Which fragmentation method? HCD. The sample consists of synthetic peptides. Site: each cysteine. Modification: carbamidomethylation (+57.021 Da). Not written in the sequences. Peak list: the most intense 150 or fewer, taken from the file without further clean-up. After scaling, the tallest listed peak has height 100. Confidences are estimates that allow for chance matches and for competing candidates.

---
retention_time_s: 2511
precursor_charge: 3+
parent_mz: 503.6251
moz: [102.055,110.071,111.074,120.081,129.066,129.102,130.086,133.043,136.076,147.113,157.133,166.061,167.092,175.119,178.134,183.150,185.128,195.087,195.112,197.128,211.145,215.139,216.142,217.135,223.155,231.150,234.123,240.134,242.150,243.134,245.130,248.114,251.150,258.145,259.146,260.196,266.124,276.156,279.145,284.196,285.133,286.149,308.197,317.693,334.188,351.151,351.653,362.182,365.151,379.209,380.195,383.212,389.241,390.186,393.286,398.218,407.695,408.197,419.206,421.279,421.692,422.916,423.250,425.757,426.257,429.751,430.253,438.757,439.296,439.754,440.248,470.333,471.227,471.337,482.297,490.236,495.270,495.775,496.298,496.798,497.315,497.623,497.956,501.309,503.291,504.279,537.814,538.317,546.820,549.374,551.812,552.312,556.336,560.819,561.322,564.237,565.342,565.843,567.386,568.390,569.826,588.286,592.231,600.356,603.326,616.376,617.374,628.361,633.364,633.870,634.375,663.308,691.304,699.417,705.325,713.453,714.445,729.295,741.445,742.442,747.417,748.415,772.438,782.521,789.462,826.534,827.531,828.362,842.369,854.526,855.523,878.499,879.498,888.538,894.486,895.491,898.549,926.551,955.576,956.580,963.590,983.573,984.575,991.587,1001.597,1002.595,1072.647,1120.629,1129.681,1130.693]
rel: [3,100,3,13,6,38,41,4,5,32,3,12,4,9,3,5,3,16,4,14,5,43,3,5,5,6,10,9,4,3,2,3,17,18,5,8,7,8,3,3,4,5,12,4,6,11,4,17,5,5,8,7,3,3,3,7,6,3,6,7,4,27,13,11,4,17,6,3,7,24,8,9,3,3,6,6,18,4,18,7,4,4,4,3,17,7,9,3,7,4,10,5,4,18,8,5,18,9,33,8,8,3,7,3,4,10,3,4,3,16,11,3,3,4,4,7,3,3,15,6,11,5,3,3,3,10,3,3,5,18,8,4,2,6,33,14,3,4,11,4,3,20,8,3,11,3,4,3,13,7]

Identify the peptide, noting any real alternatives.
EIHGAIVRMLLEK
Conf.: 99%
Close rivals: nothing close

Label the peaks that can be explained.
mz,ion
147.113,y1
276.156,y2
389.241,y3
633.364,y5
789.462,y6
888.538,y7
501.309,y8++
1072.647,y9
1129.681,y10
565.342,y10++
633.870,y11++
422.916,y11+++
243.134,b2
380.195,b3
438.757,b8++
1120.629,b10
560.819,b10++
129.102,y1-H2O
130.086,y1-NH3
258.145,y2-H2O
772.438,y6-NH3
556.336,y10-H2O++
362.182,b3-H2O
419.206,b4-H2O
490.236,b5-H2O
603.326,b6-H2O
429.751,b8-H2O++
495.270,b9-H2O++
551.812,b10-H2O++
102.055,a1
215.139,a2
497.623,prec-H2O+++
242.150,int GAI
266.124,int HGA
284.196,int AIV
379.209,int IHGA
110.071,H immonium
111.074,H immonium isotope
216.142,a2 isotope
259.146,y2-H2O isotope
423.250,y11+++ isotope
430.253,b8-H2O++ isotope
495.775,b9-H2O++ isotope
497.956,prec-H2O+++ isotope
552.312,b10-H2O++ isotope
561.322,b10++ isotope
565.843,y10++ isotope
634.375,y11++ isotope
1130.693,y10 isotope